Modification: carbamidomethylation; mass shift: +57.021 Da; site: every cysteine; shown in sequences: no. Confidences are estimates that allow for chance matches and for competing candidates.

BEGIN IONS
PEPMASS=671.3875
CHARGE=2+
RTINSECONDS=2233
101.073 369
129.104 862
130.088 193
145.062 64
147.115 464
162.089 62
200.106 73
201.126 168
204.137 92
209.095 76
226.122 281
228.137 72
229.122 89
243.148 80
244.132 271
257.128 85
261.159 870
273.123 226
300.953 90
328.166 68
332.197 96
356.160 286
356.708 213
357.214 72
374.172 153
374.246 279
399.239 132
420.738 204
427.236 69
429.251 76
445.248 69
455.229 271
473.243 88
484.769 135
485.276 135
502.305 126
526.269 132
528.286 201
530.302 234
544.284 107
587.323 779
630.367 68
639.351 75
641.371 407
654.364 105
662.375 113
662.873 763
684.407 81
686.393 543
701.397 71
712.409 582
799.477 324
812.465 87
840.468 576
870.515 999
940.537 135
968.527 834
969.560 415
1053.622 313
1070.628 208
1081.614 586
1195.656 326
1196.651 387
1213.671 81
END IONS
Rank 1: RIEELAQQLNK
Estimated confidence: confident
Molecular formula: C57H100N18O19; Theoretical neutral mass: 1340.7412 Da; Precursor error: +14.3 ppm; Bond coverage: 8 of 10; Protein: Septation ring formation regulator EzrA (ezrA, A0AAW9JUH8); Organism: Carnobacterium maltaromaticum; Residues whose order the peaks leave open: R1-E3
Annotation:
- 101.073: immonium Q
- 129.104: y1-18
- 130.088: y1-17
- 147.115: y1
- 200.106: internal AQ
- 228.137: internal LN
- 243.148: y2-18
- 244.132: y2-17
- 257.128: internal QQ
- 261.159: y2
- 328.166: internal AQQ
- 356.708: b6^2
- 374.246: y3
- 399.239: b3
- 420.738: b7^2
- 484.769: b8^2
- 485.276: y4-17
- 502.305: y4
- 528.286: b4
- 630.367: y5
- 641.371: b5
- 662.375: parent-18^2
- 662.873: parent-17^2
- 701.397: y6
- 712.409: b6
- 840.468: b7
- 940.537: a8
- 968.527: b8
- 1053.622: a9
- 1081.614: b9
- 1195.656: b10
- 1196.651: b10+i
Likely co-fragmented peptide: SGQTVAIVGPTGAGK (2+, m/z 671.88): b2 145.062, y2 204.137, b3 273.123, y4 332.197, b4 374.172, b5 473.243, y6 530.302, b6 544.284, y7 587.323, y8 686.393, y9 799.477, y10 870.515, y12 1070.628

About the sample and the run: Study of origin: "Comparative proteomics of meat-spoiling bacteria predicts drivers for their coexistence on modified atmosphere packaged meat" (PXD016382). The protease used was trypsin. The measurements used Q Exactive HF-X as the mass spectrometer and HCD for fragmentation.